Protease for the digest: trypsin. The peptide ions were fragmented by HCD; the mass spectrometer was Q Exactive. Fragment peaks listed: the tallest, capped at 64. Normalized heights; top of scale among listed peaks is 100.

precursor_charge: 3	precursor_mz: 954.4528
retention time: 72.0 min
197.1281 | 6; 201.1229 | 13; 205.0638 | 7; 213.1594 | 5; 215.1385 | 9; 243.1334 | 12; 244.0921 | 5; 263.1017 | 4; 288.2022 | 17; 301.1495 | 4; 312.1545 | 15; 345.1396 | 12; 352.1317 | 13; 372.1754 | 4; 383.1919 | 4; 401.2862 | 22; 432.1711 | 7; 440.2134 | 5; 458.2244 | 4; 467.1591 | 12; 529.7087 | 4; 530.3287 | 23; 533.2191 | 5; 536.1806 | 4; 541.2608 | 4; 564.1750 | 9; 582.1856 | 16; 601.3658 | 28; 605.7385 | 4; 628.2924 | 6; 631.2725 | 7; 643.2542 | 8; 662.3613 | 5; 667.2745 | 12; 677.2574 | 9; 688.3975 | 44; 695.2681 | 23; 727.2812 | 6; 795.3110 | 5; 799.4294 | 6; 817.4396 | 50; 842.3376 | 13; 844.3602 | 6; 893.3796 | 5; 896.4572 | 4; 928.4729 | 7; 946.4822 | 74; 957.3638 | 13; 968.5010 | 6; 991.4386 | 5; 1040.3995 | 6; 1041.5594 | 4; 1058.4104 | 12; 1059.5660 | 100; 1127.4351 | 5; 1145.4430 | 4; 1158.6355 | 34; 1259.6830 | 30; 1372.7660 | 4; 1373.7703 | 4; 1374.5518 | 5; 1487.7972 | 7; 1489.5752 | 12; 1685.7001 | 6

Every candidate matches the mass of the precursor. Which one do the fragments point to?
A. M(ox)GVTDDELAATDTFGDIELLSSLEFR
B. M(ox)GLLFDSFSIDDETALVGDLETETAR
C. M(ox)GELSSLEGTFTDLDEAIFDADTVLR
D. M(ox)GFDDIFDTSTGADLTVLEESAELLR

M(ox)GFDDIFDTSTGADLTVLEESAELLR, choice D. Counting the matched b and y ions gives 1 for A, 1 for B, 2 for C and 23 for D.

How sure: confident, 99%
Peak labels:
mz,ion
197.1281,internal LT-H2O
201.1229,internal TV
205.0638,b2
213.1594,internal VL
215.1385,internal LT
243.1334,internal LE
244.0921,internal GAD
263.1017,internal FD
288.2022,y2
345.1396,internal TGAD
352.1317,b3
372.1754,internal LEE
401.2862,y3
467.1591,b4
530.3287,y4
564.1750,b5-H2O
582.1856,b5
601.3658,y5
631.2725,b6-CH4SO
667.2745,a6
677.2574,b6-H2O
688.3975,y6
695.2681,b6
799.4294,y7-H2O
817.4396,y7
842.3376,b7
928.4729,y8-H2O
946.4822,y8
957.3638,b8
1040.3995,b9-H2O
1041.5594,y9-H2O
1058.4104,b9
1059.5660,y9
1127.4351,b10-H2O
1145.4430,b10
1158.6355,y10
1259.6830,y11
1372.7660,y12
1373.7703,y12 M+1
1374.5518,b13
1487.7972,y13
1489.5752,b14
1685.7001,b16-H2O